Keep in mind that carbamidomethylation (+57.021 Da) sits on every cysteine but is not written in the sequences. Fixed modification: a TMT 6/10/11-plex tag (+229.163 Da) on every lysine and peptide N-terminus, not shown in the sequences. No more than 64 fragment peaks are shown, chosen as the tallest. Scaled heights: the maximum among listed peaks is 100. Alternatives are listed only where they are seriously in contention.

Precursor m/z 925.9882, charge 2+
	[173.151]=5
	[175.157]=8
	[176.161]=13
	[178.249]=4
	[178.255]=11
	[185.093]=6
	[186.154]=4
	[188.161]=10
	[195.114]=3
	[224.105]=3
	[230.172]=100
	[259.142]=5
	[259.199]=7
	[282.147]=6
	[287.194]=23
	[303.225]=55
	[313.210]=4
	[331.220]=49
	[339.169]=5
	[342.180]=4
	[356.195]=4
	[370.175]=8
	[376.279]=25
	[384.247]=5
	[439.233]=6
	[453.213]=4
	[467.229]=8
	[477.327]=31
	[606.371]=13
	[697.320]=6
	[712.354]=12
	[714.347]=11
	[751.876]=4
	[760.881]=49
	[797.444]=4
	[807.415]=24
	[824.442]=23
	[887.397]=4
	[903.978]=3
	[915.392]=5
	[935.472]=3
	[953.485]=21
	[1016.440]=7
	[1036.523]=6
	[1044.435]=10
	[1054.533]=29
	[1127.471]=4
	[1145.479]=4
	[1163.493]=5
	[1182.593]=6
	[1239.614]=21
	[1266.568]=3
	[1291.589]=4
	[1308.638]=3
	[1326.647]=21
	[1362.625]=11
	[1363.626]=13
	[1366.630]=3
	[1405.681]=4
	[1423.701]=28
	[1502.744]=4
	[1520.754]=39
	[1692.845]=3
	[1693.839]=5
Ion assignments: intact tag = 230.172, a1 = 303.225, b1 = 331.220, y11²⁺ = 760.881, y11 = 1520.754, y2 = 477.327, y6 = 1054.533, y10 = 1423.701, y1 = 376.279, y4-NH3 = 807.415, y4 = 824.442, y5 = 953.485, y9 = 1326.647, y8 = 1239.614, y3 = 606.371, y10²⁺ = 712.354, internal-PSGQ = 370.175, internal-PPSGQ = 467.229, internal-PS = 185.093, y7 = 1182.593, internal-PPS = 282.147, y6-H2O = 1036.523, internal-PPSG = 339.169, y11-H2O²⁺ = 751.876, y10-H2O = 1405.681, y11-H2O = 1502.744, b6 = 797.444, internal-PP = 195.114, y9-H2O = 1308.638, y5-H2O = 935.472
Proposed peptide: TPPSGQTEW[Dioxidation]ETK
Certainty: highly likely
Modifications: dioxidation on W9
Precursor mass error: +8.4 ppm
Matched intensity: 73%
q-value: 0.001
From protein: Protein GrpE (grpE, B8FUN5)
Taxon: Desulfitobacterium hafniense
Precursor neutral mass: 1849.962 Da
Order taken from the database: none

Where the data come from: The analysed material came from Desulfitobacterium hafniense DCB-2. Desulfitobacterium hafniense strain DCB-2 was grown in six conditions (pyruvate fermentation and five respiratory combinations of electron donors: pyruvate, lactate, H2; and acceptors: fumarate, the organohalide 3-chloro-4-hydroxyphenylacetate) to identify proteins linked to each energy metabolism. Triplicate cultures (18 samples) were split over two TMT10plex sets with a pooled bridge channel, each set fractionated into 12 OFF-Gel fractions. Experimental condition: strain: DCB-2; material: cells; extract: OFF-Gel peptide fraction; fraction: 02. The protease here was trypsin. Spectra were acquired by HCD fragmentation; the instrument was Orbitrap Fusion Lumos.